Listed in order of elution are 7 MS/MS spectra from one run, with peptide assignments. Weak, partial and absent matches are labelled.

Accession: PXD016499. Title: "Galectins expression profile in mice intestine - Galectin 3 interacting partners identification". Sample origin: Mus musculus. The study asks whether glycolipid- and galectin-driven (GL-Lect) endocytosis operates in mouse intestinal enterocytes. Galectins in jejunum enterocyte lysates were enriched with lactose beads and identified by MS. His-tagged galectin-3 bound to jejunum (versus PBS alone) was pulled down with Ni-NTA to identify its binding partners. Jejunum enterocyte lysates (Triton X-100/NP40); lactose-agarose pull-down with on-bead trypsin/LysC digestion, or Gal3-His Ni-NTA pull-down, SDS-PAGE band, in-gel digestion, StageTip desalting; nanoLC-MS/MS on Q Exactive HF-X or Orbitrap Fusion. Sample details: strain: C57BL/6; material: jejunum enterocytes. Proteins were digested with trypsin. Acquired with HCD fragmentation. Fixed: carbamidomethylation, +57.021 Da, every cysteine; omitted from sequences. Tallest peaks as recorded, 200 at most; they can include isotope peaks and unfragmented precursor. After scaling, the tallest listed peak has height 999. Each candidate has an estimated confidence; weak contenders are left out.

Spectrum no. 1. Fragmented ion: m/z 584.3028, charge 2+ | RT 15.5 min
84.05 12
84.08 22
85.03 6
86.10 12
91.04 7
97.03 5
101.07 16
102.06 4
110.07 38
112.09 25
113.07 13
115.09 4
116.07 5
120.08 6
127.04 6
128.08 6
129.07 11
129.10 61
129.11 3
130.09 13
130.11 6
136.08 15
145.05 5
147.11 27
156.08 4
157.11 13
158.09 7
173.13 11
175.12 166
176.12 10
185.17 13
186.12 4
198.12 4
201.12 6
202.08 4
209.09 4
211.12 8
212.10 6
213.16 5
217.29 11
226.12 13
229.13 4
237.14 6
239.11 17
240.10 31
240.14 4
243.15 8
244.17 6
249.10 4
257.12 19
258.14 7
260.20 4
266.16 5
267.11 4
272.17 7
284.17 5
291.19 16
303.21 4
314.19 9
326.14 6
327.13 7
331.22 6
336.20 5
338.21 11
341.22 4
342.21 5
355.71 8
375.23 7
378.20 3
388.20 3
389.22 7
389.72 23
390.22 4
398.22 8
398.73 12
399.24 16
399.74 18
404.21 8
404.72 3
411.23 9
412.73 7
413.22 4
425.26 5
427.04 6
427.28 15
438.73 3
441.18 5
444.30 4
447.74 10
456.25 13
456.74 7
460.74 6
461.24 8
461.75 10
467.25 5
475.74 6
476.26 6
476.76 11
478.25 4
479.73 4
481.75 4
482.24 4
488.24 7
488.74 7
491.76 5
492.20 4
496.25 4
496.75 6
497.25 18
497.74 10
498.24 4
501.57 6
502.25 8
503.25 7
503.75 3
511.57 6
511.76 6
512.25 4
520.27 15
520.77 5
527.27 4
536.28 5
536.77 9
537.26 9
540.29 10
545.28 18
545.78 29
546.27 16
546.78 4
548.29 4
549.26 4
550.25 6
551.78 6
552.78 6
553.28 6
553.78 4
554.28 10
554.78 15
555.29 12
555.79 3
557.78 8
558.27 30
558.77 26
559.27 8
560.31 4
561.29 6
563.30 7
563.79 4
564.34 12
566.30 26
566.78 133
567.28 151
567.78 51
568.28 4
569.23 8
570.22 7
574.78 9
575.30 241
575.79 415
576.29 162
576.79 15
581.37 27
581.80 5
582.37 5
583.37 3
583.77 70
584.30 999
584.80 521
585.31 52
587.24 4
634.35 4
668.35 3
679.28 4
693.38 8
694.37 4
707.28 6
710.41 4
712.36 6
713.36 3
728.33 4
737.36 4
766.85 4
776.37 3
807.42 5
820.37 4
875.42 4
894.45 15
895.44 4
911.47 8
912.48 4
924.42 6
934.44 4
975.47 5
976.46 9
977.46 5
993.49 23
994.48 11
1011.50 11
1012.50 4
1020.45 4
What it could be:
* QQSNEHLRR (secure, 99%)
Elemental formula: C46H78N20O16; Precursor neutral mass: 1166.591 Da; Order not shown by the fragments: none
Peak assignments: 584.30: prec++ | 584.80: prec++ 13C | 575.79: prec-NH3++ | 575.30: prec-H2O++ | 175.12: y1+ | 576.29: prec-NH3++ 13C | 585.31: prec++ 13C2 | 110.07: H immonium | 240.10: b2-NH3+ | 581.37: y4+ | 112.09: R-NH3 immonium | 993.49: b8+ | 257.12: b2+ | 497.25: b8++ | 239.11: b2-H2O+ | 101.07: a1+ | 291.19: y4++ | 894.45: y7-NH3+ | 427.28: y3-NH3+ | 576.79: prec-NH3++ 13C2 | 520.27: y8++ | 456.25: y7++ | 157.11: y1-H2O+ | 564.34: y4-NH3+ | 84.05: E-H2O immonium | 86.10: L/I immonium | 994.48: b8+ 13C | 447.74: y7-NH3++ | 176.12: y1+ 13C | 314.19: y2-NH3+ | 976.46: b8-NH3+ | 404.21: y6-NH3++ | 569.23: b5-H2O+ | 911.47: y7+ | 355.71: y5++ | 693.38: y5-NH3+ | 488.24: b8-H2O++ | 488.74: b8-NH3++ | 158.09: y1-NH3+ | 570.22: b5-NH3+ | 327.13: b3-NH3+ | 412.73: y6++ | 511.76: y8-NH3++ | 331.22: y2+ | 326.14: b3-H2O+ | 707.28: b6-NH3+ | 977.46: b8-NH3+ 13C | 807.42: y6-NH3+ | 520.77: y8++ 13C | 582.37: y4+ 13C | 441.18: b4-NH3+ | 975.47: b8-H2O+ | 267.11: internal EH | 444.30: y3+ | 710.41: y5+ | 202.08: internal SN | 912.48: y7+ 13C | 102.06: E immonium | 249.10: internal EH-H2O | 587.24: b5+ | 229.13: a2+ | 404.72: y6-NH3++ 13C | 583.37: y4+ 13C2 | 129.11: R immonium

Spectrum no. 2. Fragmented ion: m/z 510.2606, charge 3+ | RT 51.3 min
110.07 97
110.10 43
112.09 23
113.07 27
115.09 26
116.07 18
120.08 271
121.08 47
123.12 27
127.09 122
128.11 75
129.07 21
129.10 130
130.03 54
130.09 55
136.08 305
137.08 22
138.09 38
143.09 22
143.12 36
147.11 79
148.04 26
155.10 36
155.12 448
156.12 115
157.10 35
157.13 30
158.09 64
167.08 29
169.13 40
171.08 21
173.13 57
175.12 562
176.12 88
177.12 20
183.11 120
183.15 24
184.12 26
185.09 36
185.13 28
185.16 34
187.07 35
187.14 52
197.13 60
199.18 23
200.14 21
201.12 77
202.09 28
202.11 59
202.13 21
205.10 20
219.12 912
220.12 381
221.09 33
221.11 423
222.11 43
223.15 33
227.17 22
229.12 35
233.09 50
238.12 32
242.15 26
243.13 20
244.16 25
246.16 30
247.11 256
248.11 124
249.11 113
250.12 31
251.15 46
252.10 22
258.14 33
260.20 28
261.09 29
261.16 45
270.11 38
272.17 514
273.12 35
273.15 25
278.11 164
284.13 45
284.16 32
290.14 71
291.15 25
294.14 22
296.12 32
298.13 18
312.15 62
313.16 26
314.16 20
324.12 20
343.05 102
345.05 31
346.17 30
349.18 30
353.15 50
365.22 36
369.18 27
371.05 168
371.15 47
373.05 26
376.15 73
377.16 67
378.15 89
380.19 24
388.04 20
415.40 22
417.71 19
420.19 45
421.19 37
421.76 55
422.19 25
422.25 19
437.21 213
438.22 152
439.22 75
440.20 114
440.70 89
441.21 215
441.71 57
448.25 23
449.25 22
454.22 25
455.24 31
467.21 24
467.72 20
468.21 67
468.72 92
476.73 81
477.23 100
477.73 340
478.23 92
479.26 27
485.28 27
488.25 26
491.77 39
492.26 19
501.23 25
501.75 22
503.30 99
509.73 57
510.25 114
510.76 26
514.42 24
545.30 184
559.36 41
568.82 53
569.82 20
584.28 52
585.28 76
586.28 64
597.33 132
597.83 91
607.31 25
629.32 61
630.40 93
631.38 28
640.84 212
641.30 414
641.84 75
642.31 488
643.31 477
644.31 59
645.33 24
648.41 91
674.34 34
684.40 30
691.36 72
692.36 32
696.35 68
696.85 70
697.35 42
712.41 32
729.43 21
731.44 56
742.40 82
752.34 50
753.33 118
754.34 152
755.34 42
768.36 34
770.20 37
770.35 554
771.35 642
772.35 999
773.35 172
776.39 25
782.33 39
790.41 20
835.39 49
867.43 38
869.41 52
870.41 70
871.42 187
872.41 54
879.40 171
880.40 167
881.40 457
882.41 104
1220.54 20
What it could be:
* M(+15.99)TSGMYLGEIVRR (probable, 90%)
Elemental formula: C64H109N19O20S2; Precursor neutral mass: 1527.760 Da; Order not shown by the fragments: G8-R12
Peak assignments: 175.12: y1+ | 136.08: Y immonium | 640.84: y11++ | 597.33: y10++ | 503.30: y8++ | 597.83: y10++ 13C | 176.12: y1+ 13C | 691.36: y12++ | 158.09: y1-NH3+ | 421.76: y7++ | 568.82: y9++ | 782.33: b7-H2O+ | 185.09: b2-CH4SO+ | 365.22: y6++ | 712.41: y6-NH3+ | 112.09: R-NH3 immonium | 137.08: Y immonium 13C | 729.43: y6+
Further peaks fit a co-eluting peptide: M(+15.99)VEGFFDR, charge 2, m/z 508.73; its peaks: 247.11: b2+ | 290.14: y2+ | 376.15: b3+ | 437.21: y3+ | 584.28: y4+ | 641.30: y5+ | 770.35: y6+ | 869.41: y7+

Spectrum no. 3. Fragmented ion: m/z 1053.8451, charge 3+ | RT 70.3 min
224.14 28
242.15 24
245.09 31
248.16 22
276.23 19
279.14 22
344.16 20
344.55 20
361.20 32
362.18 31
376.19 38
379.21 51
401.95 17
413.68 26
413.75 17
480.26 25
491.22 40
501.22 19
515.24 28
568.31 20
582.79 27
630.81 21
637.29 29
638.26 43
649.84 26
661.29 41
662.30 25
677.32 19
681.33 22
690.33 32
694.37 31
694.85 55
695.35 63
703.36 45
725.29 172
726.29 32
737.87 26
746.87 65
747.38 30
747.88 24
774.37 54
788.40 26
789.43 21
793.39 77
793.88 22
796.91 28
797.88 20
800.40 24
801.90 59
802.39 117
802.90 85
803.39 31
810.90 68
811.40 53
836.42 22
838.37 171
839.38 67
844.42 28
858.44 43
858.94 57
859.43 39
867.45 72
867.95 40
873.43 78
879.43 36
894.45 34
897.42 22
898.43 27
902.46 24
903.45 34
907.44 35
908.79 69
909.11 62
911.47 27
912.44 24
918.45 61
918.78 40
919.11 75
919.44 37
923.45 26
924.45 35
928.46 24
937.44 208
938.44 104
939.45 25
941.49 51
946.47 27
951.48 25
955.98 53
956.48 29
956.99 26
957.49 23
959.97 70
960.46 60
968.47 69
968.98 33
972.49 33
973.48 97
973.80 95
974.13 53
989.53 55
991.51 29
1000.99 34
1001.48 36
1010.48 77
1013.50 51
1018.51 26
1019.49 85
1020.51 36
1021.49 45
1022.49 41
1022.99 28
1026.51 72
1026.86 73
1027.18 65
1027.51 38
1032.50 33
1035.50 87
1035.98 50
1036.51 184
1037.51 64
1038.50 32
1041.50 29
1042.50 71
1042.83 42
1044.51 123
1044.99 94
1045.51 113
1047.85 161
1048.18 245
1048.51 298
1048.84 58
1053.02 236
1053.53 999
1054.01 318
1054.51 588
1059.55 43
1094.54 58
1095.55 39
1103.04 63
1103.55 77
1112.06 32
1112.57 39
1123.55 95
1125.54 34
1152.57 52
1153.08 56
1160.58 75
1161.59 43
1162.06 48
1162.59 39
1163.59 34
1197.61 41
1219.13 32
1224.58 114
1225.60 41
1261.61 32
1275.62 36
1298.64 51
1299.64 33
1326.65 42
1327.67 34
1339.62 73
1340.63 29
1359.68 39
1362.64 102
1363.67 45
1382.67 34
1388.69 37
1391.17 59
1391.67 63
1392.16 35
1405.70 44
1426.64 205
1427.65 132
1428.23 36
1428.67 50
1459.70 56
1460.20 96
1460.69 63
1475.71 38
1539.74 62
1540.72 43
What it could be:
* QIHEEEIRELQSQISDTSVVLSM(+15.99)DNSR (secure, 99%)
Elemental formula: C129H215N39O51S; Precursor neutral mass: 3158.513 Da; Order not shown by the fragments: Q1-I2, L10-Q11, N25-R27
Peak assignments: 1048.51: prec-H2O+++ 13C2 | 1048.18: prec-H2O+++ 13C | 937.44: y8+ | 1426.64: y13+ | 1036.51: y9+ | 725.29: y6+ | 838.37: y7+ | 1047.85: prec-H2O+++ | 1427.65: y13+ 13C | 802.39: b13-NH3++ | 1224.58: y11+ | 938.44: y8+ 13C | 1362.64: y13-CH4SO+ | 1460.20: y25++ 13C | 1123.55: y10+ | 1035.50: b8+ | 1019.49: y9-NH3+ | 802.90: b13-NH3++ 13C | 1103.55: b19-H2O++ 13C | 1010.48: b17-NH3++ | 1339.62: y12+ | 867.45: b14++ | 959.97: b16-NH3++ | 968.47: b16++ | 810.90: b13++ | 746.87: b12++ | 1037.51: y9+ 13C | 1460.69: y25++ 13C2 | 1391.67: y24++ 13C | 695.35: b11-NH3++ 13C | 1103.04: b19-H2O++ | 1539.74: y14+ | 960.46: b16-NH3++ 13C | 801.90: b13-H2O++ | 1391.17: y24++ | 1048.84: prec-H2O+++ 13C3 | 858.94: b14-NH3++ | 1459.70: y25++ | 1153.08: b20-H2O++ 13C | 694.85: b11-NH3++ | 774.37: y7-CH4SO+ | 811.40: b13++ 13C | 1152.57: b20-H2O++ | 379.21: b3+ | 703.36: b11++ | 1405.70: b11+ | 638.26: y5+ | 1059.55: y10-CH4SO+ | 858.44: b14-H2O++ | 1326.65: y23++ | 1197.61: y21++ | 661.29: y6-CH4SO+ | 867.95: b14++ 13C | 491.22: y4+ | 1112.57: b19++ 13C | 1475.71: b12-NH3+ | 376.19: y3+ | 1388.69: b11-NH3+ | 879.43: b7+ | 1275.62: y12-CH4SO+ | 1392.16: y24++ 13C2 | 1382.67: y24-NH3++ | 968.98: b16++ 13C | 726.29: y6+ 13C | 361.20: b3-H2O+ | 1112.06: b19++ | 362.18: b3-NH3+ | 694.37: b11-H2O++ | 747.38: b12++ 13C | 637.29: b5+ | 1340.63: y12+ 13C | 224.14: b2-H2O+ | 582.79: b9++ | 1018.51: b8-NH3+ | 737.87: b12-H2O++ | 662.30: y6-CH4SO+ 13C | 939.45: y8+ 13C2 | 242.15: b2+ | 747.88: b12++ 13C2 | 902.46: b15-NH3++ | 630.81: b10-NH3++ | 344.16: internal QSQ

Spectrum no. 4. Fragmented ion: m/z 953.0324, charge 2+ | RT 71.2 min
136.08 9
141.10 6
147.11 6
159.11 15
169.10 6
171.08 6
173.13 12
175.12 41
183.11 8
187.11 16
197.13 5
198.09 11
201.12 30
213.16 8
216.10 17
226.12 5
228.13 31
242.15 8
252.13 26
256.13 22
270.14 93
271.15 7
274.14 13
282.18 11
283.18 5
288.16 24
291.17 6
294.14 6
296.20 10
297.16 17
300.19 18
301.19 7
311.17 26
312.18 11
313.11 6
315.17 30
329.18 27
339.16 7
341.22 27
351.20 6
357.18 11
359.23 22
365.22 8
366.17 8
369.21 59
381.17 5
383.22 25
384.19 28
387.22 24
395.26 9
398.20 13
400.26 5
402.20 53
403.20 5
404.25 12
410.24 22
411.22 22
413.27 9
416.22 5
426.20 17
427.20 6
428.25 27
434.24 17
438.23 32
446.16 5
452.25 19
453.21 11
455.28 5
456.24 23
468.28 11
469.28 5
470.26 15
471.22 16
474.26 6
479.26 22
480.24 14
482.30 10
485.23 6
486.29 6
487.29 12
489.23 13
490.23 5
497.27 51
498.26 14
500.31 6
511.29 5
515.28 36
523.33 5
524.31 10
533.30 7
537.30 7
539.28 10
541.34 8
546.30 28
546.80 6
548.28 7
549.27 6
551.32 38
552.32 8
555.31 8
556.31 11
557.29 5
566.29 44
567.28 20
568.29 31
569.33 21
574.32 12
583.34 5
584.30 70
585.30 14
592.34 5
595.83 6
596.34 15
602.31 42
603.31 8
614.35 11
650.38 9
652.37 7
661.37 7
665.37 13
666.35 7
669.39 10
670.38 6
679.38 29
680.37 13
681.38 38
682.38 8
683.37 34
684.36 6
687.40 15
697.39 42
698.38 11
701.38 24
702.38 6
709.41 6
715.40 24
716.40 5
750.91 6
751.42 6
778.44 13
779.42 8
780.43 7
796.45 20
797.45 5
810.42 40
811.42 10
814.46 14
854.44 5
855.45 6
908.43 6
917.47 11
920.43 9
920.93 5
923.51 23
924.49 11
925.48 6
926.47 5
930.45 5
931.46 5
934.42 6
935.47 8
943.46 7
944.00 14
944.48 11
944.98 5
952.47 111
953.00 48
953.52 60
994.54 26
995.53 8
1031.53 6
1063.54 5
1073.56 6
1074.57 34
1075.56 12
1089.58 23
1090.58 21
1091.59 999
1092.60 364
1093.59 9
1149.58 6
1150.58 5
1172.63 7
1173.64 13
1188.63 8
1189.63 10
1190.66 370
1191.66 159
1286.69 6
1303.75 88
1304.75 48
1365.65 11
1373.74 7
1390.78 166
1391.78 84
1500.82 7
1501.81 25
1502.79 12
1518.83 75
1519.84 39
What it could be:
* ISSVQSIVPALEIANAHR (secure, 99%)
Elemental formula: C83H141N25O26; Precursor neutral mass: 1904.050 Da; Order not shown by the fragments: I1-S2, A14-H17
Peak assignments: 1091.59: y10+ | 1190.66: y11+ | 1092.60: y10+ 13C | 1390.78: y13+ | 1191.66: y11+ 13C | 270.14: b3-H2O+ | 1303.75: y12+ | 1391.78: y13+ 13C | 1518.83: y14+ | 584.30: b6-H2O+ | 369.21: b4-H2O+ | 402.20: internal SSVQ | 497.27: b5-H2O+ | 1304.75: y12+ 13C | 697.39: b7-H2O+ | 602.31: b6+ | 175.12: y1+ | 810.42: y7+ | 1519.84: y14+ 13C | 681.38: y6+ | 515.28: b5+ | 1074.57: y10-NH3+ | 568.29: y5+ | 228.13: internal VQ | 315.17: internal SVQ | 201.12: b2+ | 546.30: y10++ | 329.18: internal QSI | 428.25: internal VQSI | 994.54: y9+ | 311.17: internal QSI-H2O | 1501.81: y14-NH3+ | 715.40: b7+ | 288.16: b3+ | 387.22: b4+ | 923.51: y8+ | 359.23: a4+ | 411.22: internal PALE | 256.13: internal SSV-H2O | 796.45: b8-H2O+ | 300.19: internal SIV | 216.10: internal QS | 297.16: internal SVQ-H2O | 187.11: internal SV | 687.40: a7+ | 159.11: internal SV-CO | 814.46: b8+ | 585.30: b6-H2O+ 13C | 1173.64: y11-NH3+ | 274.14: internal SSV | 173.13: a2+ | 487.29: a5+ | 574.32: a6+ | 282.18: internal PAL | 312.18: internal QSI-H2O 13C | 198.09: internal QS-H2O | 524.31: internal PALEI | 811.42: y7+ 13C | 1093.59: y10+ 13C2 | 603.31: b6+ 13C | 995.53: y9+ 13C | 682.38: y6+ 13C | 183.11: b2-H2O+ | 213.16: internal IV | 1373.74: y13-NH3+ | 271.15: b3-H2O+ 13C | 1500.82: y14-H2O+ | 169.10: internal PA | 546.80: y10++ 13C | 750.91: y14-H2O++ | 595.83: y11++ | 751.42: y14-H2O++ 13C | 141.10: internal PA-CO | 403.20: internal SSVQ 13C | 797.45: b8-H2O+ 13C | 716.40: b7+ 13C | 197.13: internal VP

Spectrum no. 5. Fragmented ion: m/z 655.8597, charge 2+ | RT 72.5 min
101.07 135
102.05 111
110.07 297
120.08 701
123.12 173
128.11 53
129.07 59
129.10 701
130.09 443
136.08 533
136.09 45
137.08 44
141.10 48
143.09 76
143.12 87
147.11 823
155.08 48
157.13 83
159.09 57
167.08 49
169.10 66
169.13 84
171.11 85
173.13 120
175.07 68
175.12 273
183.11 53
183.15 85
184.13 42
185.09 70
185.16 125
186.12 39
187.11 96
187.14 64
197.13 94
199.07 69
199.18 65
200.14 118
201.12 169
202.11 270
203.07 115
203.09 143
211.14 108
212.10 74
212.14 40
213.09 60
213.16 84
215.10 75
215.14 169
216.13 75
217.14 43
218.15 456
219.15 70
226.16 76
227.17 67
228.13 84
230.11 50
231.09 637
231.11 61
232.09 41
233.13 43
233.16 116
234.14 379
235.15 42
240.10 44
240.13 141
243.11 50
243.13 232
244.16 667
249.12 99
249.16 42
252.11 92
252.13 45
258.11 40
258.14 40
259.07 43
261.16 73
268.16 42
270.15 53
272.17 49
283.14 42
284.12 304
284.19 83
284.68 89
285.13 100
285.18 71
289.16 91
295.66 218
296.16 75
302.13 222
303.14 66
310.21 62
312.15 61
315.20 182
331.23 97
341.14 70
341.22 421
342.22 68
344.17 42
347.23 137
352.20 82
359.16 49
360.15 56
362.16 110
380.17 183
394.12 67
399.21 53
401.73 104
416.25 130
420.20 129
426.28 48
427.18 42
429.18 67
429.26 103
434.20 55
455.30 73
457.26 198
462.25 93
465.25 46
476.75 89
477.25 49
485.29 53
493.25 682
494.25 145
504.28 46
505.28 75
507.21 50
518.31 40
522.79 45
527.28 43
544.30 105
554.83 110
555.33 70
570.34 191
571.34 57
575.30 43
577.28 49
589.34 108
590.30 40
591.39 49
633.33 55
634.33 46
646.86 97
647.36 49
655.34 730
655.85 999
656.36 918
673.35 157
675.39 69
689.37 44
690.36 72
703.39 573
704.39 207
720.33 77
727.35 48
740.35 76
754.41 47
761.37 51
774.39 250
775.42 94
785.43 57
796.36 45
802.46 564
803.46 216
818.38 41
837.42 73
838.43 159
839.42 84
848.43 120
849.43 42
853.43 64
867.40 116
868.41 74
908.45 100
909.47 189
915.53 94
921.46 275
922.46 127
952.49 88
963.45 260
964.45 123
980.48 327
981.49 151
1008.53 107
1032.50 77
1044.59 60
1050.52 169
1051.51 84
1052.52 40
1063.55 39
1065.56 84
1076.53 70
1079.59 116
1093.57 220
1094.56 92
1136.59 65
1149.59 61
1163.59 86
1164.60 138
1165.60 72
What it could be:
* SDVFRDFLLAK (secure, 99%)
Elemental formula: C61H95N15O17; Precursor neutral mass: 1309.705 Da; Order not shown by the fragments: S1-D2, F4-D6
Peak assignments: 655.85: prec++ | 147.11: y1+ | 120.08: F immonium | 129.10: y1-H2O+ | 218.15: y2+ | 130.09: y1-NH3+ | 980.48: b8+ | 284.12: b3-H2O+ | 963.45: b8-NH3+ | 302.13: b3+ | 1093.57: b9+ | 201.12: y2-NH3+ | 981.49: b8+ 13C | 1164.60: b10+ | 964.45: b8-NH3+ 13C | 200.14: y2-H2O+ | 867.40: b7+ | 203.07: b2+ | 554.83: y9++ | 285.13: b3-H2O+ 13C | 331.23: y3+ | 646.86: prec-H2O++ | 952.49: a8+ | 720.33: b6+ | 868.41: b7+ 13C | 1165.60: b10+ 13C | 555.33: y9++ 13C | 1076.53: b9-NH3+ | 175.07: a2+ | 303.14: b3+ 13C | 434.20: b7++ | 647.36: prec-H2O++ 13C | 591.39: y5+

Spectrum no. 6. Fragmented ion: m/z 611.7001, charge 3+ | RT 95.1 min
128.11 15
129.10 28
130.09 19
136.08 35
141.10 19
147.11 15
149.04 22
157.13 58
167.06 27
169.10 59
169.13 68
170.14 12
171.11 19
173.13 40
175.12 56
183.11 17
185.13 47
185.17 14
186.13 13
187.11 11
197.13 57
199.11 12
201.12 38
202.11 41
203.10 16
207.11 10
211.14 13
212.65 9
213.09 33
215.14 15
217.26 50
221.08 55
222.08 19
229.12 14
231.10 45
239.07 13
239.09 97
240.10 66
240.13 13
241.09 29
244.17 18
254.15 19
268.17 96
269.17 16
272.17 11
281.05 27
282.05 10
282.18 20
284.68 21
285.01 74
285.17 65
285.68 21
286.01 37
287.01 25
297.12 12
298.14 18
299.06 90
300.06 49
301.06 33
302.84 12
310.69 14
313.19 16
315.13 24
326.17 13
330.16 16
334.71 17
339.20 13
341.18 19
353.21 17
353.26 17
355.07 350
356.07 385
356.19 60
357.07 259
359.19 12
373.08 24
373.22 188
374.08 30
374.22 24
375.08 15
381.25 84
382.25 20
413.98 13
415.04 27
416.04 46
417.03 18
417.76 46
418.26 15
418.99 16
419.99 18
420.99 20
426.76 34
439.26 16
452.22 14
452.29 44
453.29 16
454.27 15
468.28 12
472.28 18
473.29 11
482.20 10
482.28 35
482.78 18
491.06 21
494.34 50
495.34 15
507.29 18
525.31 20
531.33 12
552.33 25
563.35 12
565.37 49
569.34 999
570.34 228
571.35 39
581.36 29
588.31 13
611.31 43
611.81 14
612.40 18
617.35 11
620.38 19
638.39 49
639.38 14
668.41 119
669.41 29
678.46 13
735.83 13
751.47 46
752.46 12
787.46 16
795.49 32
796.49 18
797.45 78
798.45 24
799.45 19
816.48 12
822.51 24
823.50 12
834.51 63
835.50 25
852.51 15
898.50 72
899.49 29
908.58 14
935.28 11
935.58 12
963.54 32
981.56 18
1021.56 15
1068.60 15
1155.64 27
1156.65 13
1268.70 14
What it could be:
* LAPAVLLSGLTEVPVPTR (secure, 99%)
Elemental formula: C84H145N21O24; Precursor neutral mass: 1832.078 Da; Order not shown by the fragments: L1-A2, A4-V5, P16-T17
Peak assignments: 569.34: y5+ | 570.34: y5+ 13C | 373.22: y3+ | 668.41: y6+ | 268.17: internal PAV | 381.25: internal PAVL | 797.45: y7+ | 898.50: y8+ | 285.17: y5++ | 356.19: y3-NH3+ | 157.13: a2+ | 175.12: y1+ | 494.34: internal PAVLL | 565.37: b6+ | 185.13: b2+ | 452.29: b5+ | 571.35: y5+ 13C2 | 669.41: y6+ 13C | 899.49: y8+ 13C | 1155.64: y11+ | 374.22: y3+ 13C | 822.51: b9+ | 798.45: y7+ 13C | 285.68: y5++ 13C | 282.18: b3+ | 382.25: internal PAVL 13C | 799.45: y7+ 13C2 | 472.28: y4+ | 334.71: y6++ | 330.16: internal TEV | 269.17: internal PAV 13C | 453.29: b5+ 13C | 1068.60: y10+ | 495.34: internal PAVLL 13C | 1156.65: y11+ 13C | 678.46: b7+ | 339.20: internal APAV | 326.17: internal EVP | 240.13: internal APA | 359.19: internal SGLT | 816.48: y16-NH3++ | 823.50: b9+ 13C | 473.29: y4+ 13C | 187.11: y3++

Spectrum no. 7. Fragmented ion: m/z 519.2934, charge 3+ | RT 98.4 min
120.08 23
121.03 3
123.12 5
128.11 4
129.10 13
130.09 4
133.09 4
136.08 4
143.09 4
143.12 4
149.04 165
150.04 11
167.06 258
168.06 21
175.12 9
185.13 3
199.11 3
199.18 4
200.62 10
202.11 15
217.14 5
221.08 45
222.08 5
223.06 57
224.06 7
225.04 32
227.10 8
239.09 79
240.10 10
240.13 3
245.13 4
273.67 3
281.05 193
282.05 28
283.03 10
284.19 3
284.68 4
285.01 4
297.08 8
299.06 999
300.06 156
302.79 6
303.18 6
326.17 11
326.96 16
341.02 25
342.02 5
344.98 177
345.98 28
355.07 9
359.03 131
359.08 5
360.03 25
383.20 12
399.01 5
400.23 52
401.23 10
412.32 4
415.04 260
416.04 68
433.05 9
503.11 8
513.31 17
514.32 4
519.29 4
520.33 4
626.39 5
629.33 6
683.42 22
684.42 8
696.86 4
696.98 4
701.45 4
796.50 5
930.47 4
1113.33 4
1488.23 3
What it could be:
* VGFPEVMLGILPGAR (uncertain, 60%)
Precursor neutral mass: 1554.858 Da
Peak assignments: 400.23: y4+ | 120.08: F immonium | 683.42: y7+ | 513.31: y5+ | 129.10: a2+ | 383.20: b4-H2O+ | 401.23: y4+ 13C | 200.62: y4++ | 175.12: y1+ | 684.42: y7+ 13C | 629.33: b6+ | 303.18: y3+ | 796.50: y8+ | 626.39: y6+ | 519.29: prec+++ | 930.47: b9+ | 514.32: y5+ 13C